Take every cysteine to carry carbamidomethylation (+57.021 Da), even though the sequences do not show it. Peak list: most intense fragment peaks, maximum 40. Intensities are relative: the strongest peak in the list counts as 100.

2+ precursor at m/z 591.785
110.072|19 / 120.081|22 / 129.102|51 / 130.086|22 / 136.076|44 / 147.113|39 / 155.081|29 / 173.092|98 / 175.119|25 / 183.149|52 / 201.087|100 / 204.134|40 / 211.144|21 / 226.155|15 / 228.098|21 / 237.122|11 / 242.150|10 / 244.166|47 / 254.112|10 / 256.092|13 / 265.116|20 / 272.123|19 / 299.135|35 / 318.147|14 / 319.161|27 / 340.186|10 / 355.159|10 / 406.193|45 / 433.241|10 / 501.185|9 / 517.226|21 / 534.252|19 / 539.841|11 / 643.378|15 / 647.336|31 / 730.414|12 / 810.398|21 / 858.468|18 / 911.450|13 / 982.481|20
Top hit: AEATYLQSN[+0.9840]GK - 0.99
Calculated monoisotopic mass: 1181.5564 Da
Share of listed intensity explained: 63%
Bond coverage: 9 of 10
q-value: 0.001
Protein: PCI domain-containing protein 2 homolog (LOC118268151, A0A2H1V6H7)
Organism: Spodoptera frugiperda
Observed mass: 1181.555 Da
Order not shown by the fragments: A1-E2
Annotated peaks:
147.113: y1
204.134: y2
319.161: y3
406.193: y4
534.252: y5
647.336: y6
810.398: y7
911.450: y8
982.481: y9
201.087: b2
272.123: b3
129.102: y1-H2O
130.086: y1-NH3
517.226: y5-NH3
254.112: b3-H2O
355.159: b4-H2O
173.092: a2
237.122: int. TY-CO
242.150: int. LQ
265.116: int. TY
136.076: imm Y

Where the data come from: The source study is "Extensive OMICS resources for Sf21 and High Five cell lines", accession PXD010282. The study's record names Spodoptera frugiperda and Trichoplusia ni. Sample conditions: strain: Sf21; material: cells; extract: tryptic peptides, high pH reversed-phase prefractionated; method: MaxQuant Andromeda peak list, HCD FTMS. The protein sample was treated with trypsin for digestion. Fragment peaks have been charge-reduced to 1+ wherever their charge could be determined.